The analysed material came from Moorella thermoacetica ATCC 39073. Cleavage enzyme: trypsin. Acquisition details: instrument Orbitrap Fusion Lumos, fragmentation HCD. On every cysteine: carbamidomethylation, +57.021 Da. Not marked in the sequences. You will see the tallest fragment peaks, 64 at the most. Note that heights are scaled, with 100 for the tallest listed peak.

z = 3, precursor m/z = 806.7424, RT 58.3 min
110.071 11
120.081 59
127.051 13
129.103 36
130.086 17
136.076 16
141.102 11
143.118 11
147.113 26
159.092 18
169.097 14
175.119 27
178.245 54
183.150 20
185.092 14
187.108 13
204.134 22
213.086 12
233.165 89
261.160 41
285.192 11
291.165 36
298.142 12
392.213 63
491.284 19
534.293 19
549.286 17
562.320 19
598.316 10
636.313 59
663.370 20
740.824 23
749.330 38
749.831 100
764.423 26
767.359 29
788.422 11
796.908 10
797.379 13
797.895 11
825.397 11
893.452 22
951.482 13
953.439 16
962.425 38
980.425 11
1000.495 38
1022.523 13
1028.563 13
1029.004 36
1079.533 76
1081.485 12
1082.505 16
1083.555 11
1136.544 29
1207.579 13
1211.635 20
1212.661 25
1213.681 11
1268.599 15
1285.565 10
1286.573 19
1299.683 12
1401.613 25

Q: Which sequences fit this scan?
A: LFTGPWRPAGQAGGEETTAVTSGK
Confidence: 0.99
Competing matches: none found

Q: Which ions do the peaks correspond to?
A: 120.081 (Imm-F), 129.103 (y1-H2O), 130.086 (y1-NH3), 141.102 (internal-PA-CO), 147.113 (y1), 159.092 (Imm-W), 169.097 (internal-PA), 187.108 (y2-NH3), 204.134 (y2), 233.165 (a2), 261.160 (b2), 291.165 (y3), 392.213 (y4), 491.284 (y5), 562.320 (y6), 663.370 (y7), 764.423 (y8), 893.452 (y9), 1000.495 (y20^2), 1029.004 (y21^2), 1079.533 (y11), 1136.544 (y12), 1207.579 (y13), 1211.635 (b11)

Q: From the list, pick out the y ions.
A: y1, y2, y3, y4, y5, y6, y7, y8, y9, y11, y12, y13, y20 and y21.